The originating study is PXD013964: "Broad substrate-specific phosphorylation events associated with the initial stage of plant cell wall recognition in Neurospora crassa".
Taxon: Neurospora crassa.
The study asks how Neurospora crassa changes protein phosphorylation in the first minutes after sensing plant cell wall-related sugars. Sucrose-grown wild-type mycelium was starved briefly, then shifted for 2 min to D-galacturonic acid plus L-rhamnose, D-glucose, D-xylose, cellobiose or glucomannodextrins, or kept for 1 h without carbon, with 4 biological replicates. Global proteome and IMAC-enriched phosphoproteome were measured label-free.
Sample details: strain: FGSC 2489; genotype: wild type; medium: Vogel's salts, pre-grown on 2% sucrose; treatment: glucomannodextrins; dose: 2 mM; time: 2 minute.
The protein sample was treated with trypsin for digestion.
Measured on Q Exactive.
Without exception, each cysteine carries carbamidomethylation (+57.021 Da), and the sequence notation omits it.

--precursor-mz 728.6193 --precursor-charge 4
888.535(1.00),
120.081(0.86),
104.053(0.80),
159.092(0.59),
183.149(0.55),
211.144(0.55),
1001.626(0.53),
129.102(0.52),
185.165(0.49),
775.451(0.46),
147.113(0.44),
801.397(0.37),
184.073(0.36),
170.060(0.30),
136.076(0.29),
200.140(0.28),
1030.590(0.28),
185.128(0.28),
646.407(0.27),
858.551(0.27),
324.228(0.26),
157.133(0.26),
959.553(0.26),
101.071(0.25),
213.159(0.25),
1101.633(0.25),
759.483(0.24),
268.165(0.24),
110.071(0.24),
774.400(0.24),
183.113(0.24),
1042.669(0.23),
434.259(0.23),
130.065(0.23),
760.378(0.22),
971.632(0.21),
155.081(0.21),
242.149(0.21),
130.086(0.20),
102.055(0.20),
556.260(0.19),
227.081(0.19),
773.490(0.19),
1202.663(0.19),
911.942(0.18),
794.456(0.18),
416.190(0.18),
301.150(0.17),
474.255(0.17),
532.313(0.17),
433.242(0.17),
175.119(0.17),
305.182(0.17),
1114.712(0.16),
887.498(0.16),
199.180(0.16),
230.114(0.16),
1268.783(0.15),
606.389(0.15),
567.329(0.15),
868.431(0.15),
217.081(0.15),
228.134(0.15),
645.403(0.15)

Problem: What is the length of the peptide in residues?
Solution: It has 29 residues.

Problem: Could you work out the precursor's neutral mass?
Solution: Subtract 1.00728 from the m/z and multiply the result by 4: 2910.448 Da.

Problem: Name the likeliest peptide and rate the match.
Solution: VLQSAFGALMASSEADMTAAADKLVQSAK
Confidence: very high
Other candidates: nothing close

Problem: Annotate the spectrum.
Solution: 120.08 is imm F, 104.05 is imm M, 129.10 is y1-H2O, 185.17 is a2, 147.11 is y1, 200.14 is y2-H2O, 1030.59 is y10, 959.55 is y9, 101.07 is imm Q, 213.16 is b2, 1101.63 is y11, 774.40 is b8, 760.38 is y15++, 242.15 is internal GAL, 130.09 is y1-NH3, 102.06 is imm E, 773.49 is y7, 1202.66 is y12, 911.94 is y18++, 532.31 is y5, 433.24 is y4, 305.18 is y3, 887.50 is b9, 868.43 is y17++, 645.40 is y6

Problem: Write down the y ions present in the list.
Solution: y1, y3, y4, y5, y6, y7, y9, y10, y11, y12, y15, y17 and y18.

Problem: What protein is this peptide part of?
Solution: Mannose-6-phosphate isomerase (103E1.170, Q870Y1), residues 200 to 228.

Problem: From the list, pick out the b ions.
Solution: b2, b8 and b9.